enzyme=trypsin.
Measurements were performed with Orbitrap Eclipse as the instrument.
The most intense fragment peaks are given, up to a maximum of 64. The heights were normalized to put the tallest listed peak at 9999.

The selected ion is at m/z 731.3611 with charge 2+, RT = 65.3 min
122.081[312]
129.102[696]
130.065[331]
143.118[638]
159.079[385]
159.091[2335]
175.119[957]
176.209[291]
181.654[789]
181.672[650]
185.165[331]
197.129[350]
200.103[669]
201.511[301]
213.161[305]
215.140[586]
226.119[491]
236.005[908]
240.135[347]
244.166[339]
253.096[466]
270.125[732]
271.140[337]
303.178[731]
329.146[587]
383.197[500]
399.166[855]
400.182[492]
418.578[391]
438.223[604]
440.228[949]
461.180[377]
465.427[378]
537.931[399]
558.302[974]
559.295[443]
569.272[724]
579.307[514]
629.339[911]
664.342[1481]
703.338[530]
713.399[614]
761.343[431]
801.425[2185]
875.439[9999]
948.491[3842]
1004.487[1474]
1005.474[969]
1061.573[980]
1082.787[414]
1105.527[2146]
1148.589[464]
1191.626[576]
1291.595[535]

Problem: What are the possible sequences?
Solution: AVWTEPNPTYAGR (very strong, 99%)

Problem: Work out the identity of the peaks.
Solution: 143.118 a2+ | 159.091 W immonium | 175.119 y1+ | 303.178 y3+ | 438.223 y8++ | 440.228 b4-H2O+ | 569.272 b5-H2O+ | 664.342 y6+ | 875.439 y8+ | 1004.487 y9+ | 1105.527 y10+
Likely co-fragmented peptide: AAGAEIFATAGTPQR, charge 2, m/z 730.88; its peaks: 200.103 b3+ | 271.140 b4+ | 400.182 b5+ | 558.302 y5+ | 629.339 y6+ | 801.425 y8+ | 948.491 y9+ | 1061.573 y10+